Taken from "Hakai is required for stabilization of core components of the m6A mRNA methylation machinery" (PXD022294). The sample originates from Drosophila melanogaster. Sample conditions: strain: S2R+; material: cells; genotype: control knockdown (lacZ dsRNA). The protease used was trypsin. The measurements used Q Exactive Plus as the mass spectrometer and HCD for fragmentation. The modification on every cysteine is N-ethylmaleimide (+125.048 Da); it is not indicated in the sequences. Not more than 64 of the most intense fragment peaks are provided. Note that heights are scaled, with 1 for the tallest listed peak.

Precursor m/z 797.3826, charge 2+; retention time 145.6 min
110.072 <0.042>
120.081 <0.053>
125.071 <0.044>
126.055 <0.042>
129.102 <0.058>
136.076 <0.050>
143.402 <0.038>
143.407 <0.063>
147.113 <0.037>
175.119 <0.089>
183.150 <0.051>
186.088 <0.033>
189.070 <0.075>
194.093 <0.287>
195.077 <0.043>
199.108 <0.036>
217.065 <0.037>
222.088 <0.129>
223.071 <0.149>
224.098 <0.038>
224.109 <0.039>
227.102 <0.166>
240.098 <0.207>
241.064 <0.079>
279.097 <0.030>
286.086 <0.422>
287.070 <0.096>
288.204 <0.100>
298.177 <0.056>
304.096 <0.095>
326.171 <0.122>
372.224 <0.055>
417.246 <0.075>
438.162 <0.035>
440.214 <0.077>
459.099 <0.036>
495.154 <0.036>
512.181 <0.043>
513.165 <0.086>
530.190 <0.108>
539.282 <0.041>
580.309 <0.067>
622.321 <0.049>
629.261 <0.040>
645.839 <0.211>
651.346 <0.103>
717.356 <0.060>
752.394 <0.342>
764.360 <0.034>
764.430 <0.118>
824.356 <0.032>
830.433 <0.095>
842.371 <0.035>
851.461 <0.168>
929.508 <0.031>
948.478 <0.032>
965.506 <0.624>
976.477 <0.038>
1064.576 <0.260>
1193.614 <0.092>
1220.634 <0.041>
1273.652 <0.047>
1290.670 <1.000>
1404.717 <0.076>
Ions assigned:
| m/z | ion |
|---|---|
| 175.119 | y(1) |
| 288.204 | y(2) |
| 417.246 | y(3) |
| 580.309 | y(4) |
| 651.346 | y(5) |
| 752.394 | y(6) |
| 851.461 | y(7) |
| 965.506 | y(8) |
| 1064.576 | y(9) |
| 1193.614 | y(10) |
| 1290.670 | y(11) |
| 645.839 | y(11)(2+) |
| 1404.717 | y(12) |
| 304.096 | b(2) |
| 530.190 | b(4) |
| 629.261 | b(5) |
| 842.371 | b(7) |
| 948.478 | y(8)-17 |
| 1273.652 | y(11)-17 |
| 240.098 | b(2)-64 |
| 286.086 | b(2)-18 |
| 287.070 | b(2)-17 |
| 512.181 | b(4)-18 |
| 513.165 | b(4)-17 |
| 824.356 | b(7)-18 |
| 199.108 | internal-PE-28 |
| 227.102 | internal-PE |
| 326.171 | internal-PEV |
| 440.214 | internal-NPEV |
| 539.282 | internal-PEVNV |
| 136.076 | Imm-Y |
Putative peptide: [Acetyl]-M[Oxidation]NPEVNVTAYELR (confidence 75%)
Precursor neutral mass: 1592.751 Da